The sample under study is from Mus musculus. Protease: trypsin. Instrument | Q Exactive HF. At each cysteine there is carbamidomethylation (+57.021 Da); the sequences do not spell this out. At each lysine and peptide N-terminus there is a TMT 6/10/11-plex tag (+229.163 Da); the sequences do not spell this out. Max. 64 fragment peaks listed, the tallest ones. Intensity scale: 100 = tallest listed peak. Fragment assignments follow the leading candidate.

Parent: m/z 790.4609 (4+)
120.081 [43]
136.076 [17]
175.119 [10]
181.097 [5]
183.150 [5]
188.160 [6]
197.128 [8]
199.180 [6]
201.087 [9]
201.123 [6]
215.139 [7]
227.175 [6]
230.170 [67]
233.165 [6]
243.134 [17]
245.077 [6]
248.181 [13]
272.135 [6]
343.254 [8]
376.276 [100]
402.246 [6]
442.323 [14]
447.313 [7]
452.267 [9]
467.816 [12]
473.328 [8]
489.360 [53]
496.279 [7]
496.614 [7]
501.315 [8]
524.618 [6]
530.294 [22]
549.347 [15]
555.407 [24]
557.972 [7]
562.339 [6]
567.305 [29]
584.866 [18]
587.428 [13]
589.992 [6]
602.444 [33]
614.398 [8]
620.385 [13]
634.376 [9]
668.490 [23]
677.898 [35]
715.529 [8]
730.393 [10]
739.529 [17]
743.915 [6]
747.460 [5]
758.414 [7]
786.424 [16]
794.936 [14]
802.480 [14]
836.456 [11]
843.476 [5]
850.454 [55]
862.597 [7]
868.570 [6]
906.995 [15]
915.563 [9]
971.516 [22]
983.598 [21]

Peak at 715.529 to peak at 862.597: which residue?
The gap equals 147.068 and corresponds to phenylalanine (F), which has a residue mass of 147.068.

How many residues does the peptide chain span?
Residues: 21.

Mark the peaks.
ion	m/z
Imm-F	120.081
Imm-Y	136.076
int. IL-28	199.180
int. LE-28	215.139
int. IL	227.175
whole tag	230.170
int. LE	243.134
y1	376.276
b8^3+	452.267
b4^2+	467.816
y2	489.360
b10^3+	524.618
b5^2+	549.347
b11^3+	567.305
b6^2+	584.866
b1	587.428
y3	602.444
b7^2+	620.385
b8^2+	677.898
y4	715.529
b10^2+	786.424
b11^2+	850.454
y5	862.597
b12^2+	906.995
b13^2+	971.516

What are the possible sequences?
KPLHYAADCGQLEILEFLLLK (confidence 0.99)

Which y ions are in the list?
y1, y2, y3, y4 and y5.

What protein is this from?
Myotrophin (Mtpn, P62774), residues 37 to 57.

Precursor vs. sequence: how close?
From the calculated m/z, 790.4618, an error of -1.2 ppm follows.

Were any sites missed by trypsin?
Count: 0.